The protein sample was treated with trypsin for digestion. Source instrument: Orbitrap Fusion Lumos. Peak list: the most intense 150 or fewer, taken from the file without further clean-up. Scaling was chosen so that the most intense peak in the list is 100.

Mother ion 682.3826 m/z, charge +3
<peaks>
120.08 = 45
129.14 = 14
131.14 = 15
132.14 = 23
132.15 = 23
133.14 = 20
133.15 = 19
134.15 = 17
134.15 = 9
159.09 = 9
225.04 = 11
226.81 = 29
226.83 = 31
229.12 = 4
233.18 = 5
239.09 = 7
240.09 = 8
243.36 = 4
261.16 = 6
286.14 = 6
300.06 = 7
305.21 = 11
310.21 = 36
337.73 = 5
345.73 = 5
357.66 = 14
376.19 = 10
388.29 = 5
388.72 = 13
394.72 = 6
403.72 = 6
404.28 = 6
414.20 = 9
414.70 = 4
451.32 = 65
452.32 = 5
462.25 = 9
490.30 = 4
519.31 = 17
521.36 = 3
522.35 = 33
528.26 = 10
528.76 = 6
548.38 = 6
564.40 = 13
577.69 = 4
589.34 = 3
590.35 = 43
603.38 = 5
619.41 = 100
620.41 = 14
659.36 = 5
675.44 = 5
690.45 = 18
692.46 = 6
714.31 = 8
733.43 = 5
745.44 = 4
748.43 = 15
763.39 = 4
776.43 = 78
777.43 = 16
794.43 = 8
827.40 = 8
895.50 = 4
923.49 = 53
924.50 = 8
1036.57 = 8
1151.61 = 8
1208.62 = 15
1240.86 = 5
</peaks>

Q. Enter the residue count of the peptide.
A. Number of residues: 13.

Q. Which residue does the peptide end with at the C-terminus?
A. Lysine, symbol K.

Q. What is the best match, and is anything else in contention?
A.
- [TMTpro]-VDAWFLDGFAPAK[TMTpro], probability 99%

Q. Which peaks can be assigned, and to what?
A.
120.08	imm(F)
129.14	reporter ion
131.14	reporter ion
132.14	reporter ion
132.15	reporter ion
133.14	reporter ion
133.15	reporter ion
134.15	reporter ion
134.15	reporter ion
159.09	imm(W)
229.12	internal LD
261.16	internal FL
286.14	internal LDG
305.21	whole tag
310.21	y3++
345.73	y4++
376.19	internal FLD
404.28	b1
451.32	y1
452.32	y1 13C
519.31	b2
522.35	y2
590.35	b3
619.41	y3
620.41	y3 13C
690.45	y4
748.43	a4
776.43	b4
777.43	b4 13C
895.50	a5
923.49	b5
924.50	b5 13C
1036.57	b6
1151.61	b7
1208.62	b8

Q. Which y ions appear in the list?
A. y1, y2, y3 and y4.

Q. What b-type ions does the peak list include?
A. b1, b2, b3, b4, b5, b6, b7 and b8.

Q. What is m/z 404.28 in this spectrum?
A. Peak m/z 404.28 -> b1: the first residue (V), charge 1+.